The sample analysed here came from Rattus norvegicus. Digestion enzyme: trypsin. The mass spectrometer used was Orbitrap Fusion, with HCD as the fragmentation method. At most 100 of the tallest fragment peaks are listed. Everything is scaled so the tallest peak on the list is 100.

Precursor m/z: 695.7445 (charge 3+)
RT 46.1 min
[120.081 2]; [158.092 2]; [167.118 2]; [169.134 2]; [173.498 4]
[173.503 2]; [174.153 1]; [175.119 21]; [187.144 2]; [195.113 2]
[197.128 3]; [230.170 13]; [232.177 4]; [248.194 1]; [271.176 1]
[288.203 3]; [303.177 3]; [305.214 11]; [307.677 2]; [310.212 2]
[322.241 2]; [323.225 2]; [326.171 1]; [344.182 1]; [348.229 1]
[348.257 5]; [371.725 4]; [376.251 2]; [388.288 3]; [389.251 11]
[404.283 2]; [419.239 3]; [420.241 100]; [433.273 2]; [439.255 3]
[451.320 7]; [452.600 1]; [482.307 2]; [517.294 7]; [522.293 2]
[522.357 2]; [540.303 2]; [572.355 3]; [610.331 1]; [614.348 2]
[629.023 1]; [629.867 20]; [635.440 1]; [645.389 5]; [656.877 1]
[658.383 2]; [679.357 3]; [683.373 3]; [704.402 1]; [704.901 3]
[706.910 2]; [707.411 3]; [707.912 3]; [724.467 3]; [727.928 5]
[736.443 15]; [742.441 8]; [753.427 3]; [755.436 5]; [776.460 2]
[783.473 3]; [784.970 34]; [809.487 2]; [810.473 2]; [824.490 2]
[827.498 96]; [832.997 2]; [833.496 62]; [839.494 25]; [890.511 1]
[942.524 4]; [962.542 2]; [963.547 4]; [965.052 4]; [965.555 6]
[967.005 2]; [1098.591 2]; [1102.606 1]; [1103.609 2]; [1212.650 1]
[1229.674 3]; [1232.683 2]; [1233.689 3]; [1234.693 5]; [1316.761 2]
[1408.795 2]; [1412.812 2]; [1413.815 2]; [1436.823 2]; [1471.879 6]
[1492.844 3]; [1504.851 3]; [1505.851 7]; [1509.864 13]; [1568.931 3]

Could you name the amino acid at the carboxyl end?
R, that is, arginine.

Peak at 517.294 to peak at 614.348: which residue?
A difference of 97.054 is observed; it matches proline (P), residue mass 97.053.

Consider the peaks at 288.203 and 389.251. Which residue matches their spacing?
The observed gap, 101.048, agrees with the residue mass of threonine (T), 101.048.

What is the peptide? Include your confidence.
[+304.2071]-DPPPK[+304.2071]DPVIETIR
Confidence in the match: high

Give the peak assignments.
158.09: y1-NH3, 167.12: internal-PP-CO, 169.13: internal-PV-CO, 175.12: y1, 195.11: internal-PP, 197.13: internal-PV, 271.18: y2-NH3, 288.20: y2, 305.21: cleaved tag, 307.68: y5-NH3(2+), 310.21: internal-PVI, 326.17: internal-IET-H2O, 344.18: internal-IET, 389.25: y3, 420.24: b1, 439.26: internal-PVIE, 517.29: b2, 540.30: internal-PVIET, 572.36: b5(2+), 614.35: b3, 629.87: b6(2+), 645.39: internal-PK[+304.2071]D, 724.47: internal-PPPK[+304.2071], 727.93: b8(2+), 736.44: y10(2+), 742.44: internal-PPK[+304.2071]D, 776.46: y11-NH3(2+), 784.97: y11(2+), 809.49: y7-H2O, 810.47: y7-NH3, 824.49: y12-H2O(2+), 827.50: y7, 833.50: y12(2+), 839.49: internal-PPPK[+304.2071]D, 890.51: b11-H2O(2+), 942.52: y8, 1471.88: y10, 1568.93: y11

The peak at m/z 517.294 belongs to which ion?
Identity of m/z 517.294: b2 - the first 2 residues (DP), charge 1+.